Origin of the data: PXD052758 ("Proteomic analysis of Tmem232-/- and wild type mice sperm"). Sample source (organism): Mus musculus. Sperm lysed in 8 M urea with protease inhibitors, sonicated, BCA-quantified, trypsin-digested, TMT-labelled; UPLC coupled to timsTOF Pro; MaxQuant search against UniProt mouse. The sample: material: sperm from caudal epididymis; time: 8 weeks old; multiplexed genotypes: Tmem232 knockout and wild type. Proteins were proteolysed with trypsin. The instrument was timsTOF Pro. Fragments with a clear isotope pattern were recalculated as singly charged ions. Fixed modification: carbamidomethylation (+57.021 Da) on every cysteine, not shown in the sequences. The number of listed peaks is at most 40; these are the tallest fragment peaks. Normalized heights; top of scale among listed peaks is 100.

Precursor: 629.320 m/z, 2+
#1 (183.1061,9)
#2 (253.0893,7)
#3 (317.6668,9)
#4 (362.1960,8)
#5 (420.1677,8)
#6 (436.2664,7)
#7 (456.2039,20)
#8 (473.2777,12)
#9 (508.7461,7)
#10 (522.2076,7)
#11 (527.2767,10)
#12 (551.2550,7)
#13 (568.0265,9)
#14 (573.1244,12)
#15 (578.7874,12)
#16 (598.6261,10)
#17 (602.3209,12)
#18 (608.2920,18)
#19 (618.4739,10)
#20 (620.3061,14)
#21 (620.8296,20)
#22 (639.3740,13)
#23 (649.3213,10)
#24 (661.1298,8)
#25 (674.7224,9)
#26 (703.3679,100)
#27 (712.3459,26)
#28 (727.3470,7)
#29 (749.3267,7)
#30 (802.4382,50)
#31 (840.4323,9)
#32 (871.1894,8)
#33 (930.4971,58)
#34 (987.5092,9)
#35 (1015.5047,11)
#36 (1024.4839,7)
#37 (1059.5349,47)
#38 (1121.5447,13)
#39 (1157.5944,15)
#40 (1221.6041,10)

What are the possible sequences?
TPEQVTEIANR
Chance of being right: 99%

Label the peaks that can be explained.
456.2039 = b4, 473.2777 = y4, 578.7874 = y10(2+), 602.3209 = y5, 620.3061 = precursor-H2O(2+), 703.3679 = y6, 802.4382 = y7, 930.4971 = y8, 1059.5349 = y9